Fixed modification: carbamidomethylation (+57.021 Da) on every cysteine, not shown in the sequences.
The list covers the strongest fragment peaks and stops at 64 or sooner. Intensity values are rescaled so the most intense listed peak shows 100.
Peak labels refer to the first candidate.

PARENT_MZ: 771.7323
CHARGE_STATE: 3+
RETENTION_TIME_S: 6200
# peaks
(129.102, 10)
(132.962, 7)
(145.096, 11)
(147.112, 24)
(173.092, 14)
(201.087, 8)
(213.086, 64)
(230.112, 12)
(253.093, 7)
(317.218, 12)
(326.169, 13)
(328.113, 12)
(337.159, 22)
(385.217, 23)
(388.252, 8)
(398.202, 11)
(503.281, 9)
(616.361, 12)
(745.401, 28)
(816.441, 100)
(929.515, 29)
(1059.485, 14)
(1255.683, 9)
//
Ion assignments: y8+ at 816.441; DP internal at 213.086; y9+ at 929.515; y7+ at 745.401; y1+ at 147.112; b2+ at 173.092; b12+ at 1059.485; PDL internal at 326.169; y6+ at 616.361; y3+ at 317.218; DPD internal at 328.113; b3+ at 230.112; a2+ at 145.096; y1-H2O+ at 129.102; y5+ at 503.281; y4+ at 388.252; AE internal at 201.087
Suggested sequence: TAGASVGDLATDPDLIAEIDAAVK [high, 90%]
PTMs: none
Formula: C99H165N25O38
Calculated mass: 2312.1747 Da
Intensity explained: 83%
Backbone bonds with an ion: 11 of 23
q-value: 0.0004
Stretches of unproven order: T1-A2, A4-D12, P13-L15, A22-V23

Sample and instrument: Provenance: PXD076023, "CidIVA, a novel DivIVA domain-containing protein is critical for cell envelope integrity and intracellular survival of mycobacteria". The study examines the function of DivIVA-domain proteins of Mycobacterium smegmatis, here the interaction partners of Msm5083 in lipid biogenesis. Anti-FLAG immunoprecipitates from a strain expressing 3XFLAG-tagged Msm5083 and from a control strain carrying the empty 3XFLAG vector, both grown 12 h, were compared in four biological replicates each. Experimental condition: organism: Mycobacterium smegmatis; material: cell lysate immunoprecipitate; treatment: anti-FLAG pull-down; time: 12 h growth. The sample was digested using trypsin. How were the spectra acquired? On orbitrap, using HCD.